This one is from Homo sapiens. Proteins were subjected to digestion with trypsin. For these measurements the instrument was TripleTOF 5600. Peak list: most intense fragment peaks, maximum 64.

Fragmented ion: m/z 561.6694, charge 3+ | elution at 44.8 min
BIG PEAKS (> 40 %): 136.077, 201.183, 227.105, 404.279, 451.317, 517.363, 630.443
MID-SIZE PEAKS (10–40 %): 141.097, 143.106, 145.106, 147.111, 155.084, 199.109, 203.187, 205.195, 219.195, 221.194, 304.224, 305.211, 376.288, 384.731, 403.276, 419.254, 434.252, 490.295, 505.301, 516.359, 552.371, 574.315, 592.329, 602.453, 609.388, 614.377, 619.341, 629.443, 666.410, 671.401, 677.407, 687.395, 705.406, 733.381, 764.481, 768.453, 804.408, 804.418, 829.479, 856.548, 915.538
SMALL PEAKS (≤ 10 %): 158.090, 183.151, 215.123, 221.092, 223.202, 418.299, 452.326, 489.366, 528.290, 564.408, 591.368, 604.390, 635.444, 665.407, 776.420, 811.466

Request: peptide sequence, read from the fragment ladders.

The uncharged mass of the precursor at m/z 561.6694 (3+) is 1681.986 Da.

For the y series, read from the C-terminus and start from water plus a proton (19.018):
y1 451.317: +432.299 = K(+304.21)
y2 614.377: +163.060 = Y
y3 671.401: +57.024 = G
y4 768.453: +97.052 = P
Delta mass, final y ion to intact peptide (MH+): 914.54 = residues left unassigned

Take a proton (1.007) as the start and read the b series from the N-terminus:
b1 434.252: +433.245 = E with the terminal +304.21
b2 505.301: +71.049 = A
b3 592.329: +87.028 = S
b4 705.406: +113.077 = L/I
b6 915.538: +210.132 = a gap that fits L/I + P (order open)

Combined: (+304.21)-EASL<210.132>PGYK(+304.21). These steps give only the mass of each gap. L stands for leucine or isoleucine, which have the same mass.

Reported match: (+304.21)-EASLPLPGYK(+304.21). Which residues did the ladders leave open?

The gap of 210.132 is PL, calculated 210.137.
Peptide mass: 1681.986 Da (calculated).

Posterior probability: 99%
Ions assigned: immonium Y at 136.077 | cleaved tag at 305.211 | y4²⁺ at 384.731 | b1 at 434.252 | y1 at 451.317 | b2 at 505.301 | b3-H2O at 574.315 | b3 at 592.329 | y2 at 614.377 | y3 at 671.401 | a4 at 677.407 | b4-H2O at 687.395 | b4 at 705.406 | y4 at 768.453 | b6 at 915.538